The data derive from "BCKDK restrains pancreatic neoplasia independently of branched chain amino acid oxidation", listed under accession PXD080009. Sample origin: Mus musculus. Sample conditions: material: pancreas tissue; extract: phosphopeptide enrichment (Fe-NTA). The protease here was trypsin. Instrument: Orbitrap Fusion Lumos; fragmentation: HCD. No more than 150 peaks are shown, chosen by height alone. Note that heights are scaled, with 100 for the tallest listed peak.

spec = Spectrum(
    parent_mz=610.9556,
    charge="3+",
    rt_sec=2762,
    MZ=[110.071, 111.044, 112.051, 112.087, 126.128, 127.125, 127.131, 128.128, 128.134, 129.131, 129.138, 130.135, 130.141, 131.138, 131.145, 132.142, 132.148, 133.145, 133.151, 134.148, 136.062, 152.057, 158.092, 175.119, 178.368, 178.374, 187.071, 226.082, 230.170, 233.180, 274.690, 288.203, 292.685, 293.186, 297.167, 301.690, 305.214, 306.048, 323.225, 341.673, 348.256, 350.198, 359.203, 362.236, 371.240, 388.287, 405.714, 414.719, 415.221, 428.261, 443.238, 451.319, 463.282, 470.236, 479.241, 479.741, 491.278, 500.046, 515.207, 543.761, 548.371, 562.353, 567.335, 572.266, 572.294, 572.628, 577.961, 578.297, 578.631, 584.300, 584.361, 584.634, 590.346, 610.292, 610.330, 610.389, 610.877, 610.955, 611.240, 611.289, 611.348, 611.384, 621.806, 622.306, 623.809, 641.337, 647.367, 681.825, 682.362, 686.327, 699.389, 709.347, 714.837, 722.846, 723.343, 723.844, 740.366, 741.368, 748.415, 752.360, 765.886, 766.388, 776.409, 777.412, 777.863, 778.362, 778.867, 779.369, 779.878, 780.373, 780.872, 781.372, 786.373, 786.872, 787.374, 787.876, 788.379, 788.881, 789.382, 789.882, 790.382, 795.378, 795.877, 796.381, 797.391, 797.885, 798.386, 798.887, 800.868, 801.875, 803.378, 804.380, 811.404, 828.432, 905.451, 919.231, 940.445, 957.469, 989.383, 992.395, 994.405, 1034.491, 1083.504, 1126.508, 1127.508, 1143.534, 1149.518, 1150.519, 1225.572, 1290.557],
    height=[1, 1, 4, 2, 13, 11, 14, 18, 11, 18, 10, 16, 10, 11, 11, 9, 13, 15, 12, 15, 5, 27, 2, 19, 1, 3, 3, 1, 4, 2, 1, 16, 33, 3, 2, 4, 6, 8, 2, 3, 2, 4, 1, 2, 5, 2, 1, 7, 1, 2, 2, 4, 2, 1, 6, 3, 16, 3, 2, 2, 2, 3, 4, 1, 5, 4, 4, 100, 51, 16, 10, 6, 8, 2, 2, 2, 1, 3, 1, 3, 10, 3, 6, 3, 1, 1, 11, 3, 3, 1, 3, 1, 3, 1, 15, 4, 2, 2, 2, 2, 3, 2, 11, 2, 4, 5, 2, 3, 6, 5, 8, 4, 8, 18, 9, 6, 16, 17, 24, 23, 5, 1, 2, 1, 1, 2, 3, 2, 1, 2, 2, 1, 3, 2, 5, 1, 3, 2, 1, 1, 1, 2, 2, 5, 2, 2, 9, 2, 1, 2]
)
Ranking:
  [TMTpro]-GEVGEEEDGRT[Phospho]IR | 99%
Chemical formula: C65[13C]7H121N20[15N]2O31P | Backbone bonds with an ion: 11 of 12 | Source protein: Cholecystokinin receptor type A (Cckar, O08786) | Position in protein: 406-418 | Neutral mass: 1829.845 Da | Residues the ladder does not order: G9-R10
Marked peaks: 578.297: parent-H3PO4^3 | 578.631: parent-H3PO4^3 M+1 | 292.685: y5-H3PO4^2 | 175.119: y1 | 129.131: reporter | 128.128: reporter | 288.203: y2 | 130.135: reporter | 491.278: b2 | 134.148: reporter | 723.343: b11-H3PO4^2 | 133.145: reporter | 127.131: reporter | 132.148: reporter | 126.128: reporter | 133.151: reporter | 131.145: reporter | 647.367: b4 | 131.138: reporter | 127.125: reporter | 128.134: reporter | 776.409: b5 | 130.141: reporter | 129.138: reporter | 584.361: y5-H3PO4 | 132.142: reporter | 1149.518: b8 | 590.346: b3 | 780.872: b12-H3PO4^2 M+2 | 414.719: y7-H3PO4^2 | 479.241: y8-H3PO4^2 | 305.214: whole tag | 779.878: b12-H3PO4^2 | 621.806: y11-H3PO4^2 | 371.240: y3-H3PO4 | 905.451: b6 | 780.373: b12-H3PO4^2 M+1 | 350.198: y6-H3PO4^2 | 723.844: b11-H3PO4^2 M+1 | 781.372: b12-H3PO4^2 M+3 | 562.353: a3 | 341.673: y5^2 | 610.955: parent^3 | 611.289: parent^3 M+1 | 293.186: y5-H3PO4^2 M+1 | 187.071: internal GE | 622.306: y11-H3PO4^2 M+1 | 479.741: y8-H3PO4^2 M+1 | 699.389: y6-H3PO4 | 681.825: b10^2 | 748.415: a5 | 362.236: b1 | 1034.491: b7 | 112.087: imm(R-NH3) | 1143.534: y10-H3PO4 | 957.469: y8-H3PO4 | 828.432: y7-H3PO4 | 543.761: y9-H3PO4^2 | 1150.519: b8 M+1 | 158.092: y1-NH3 | 777.412: b5 M+1 | 463.282: a2 | 415.221: y7-H3PO4^2 M+1 | 686.327: y12-H3PO4^2 | 572.266: y10-H3PO4^2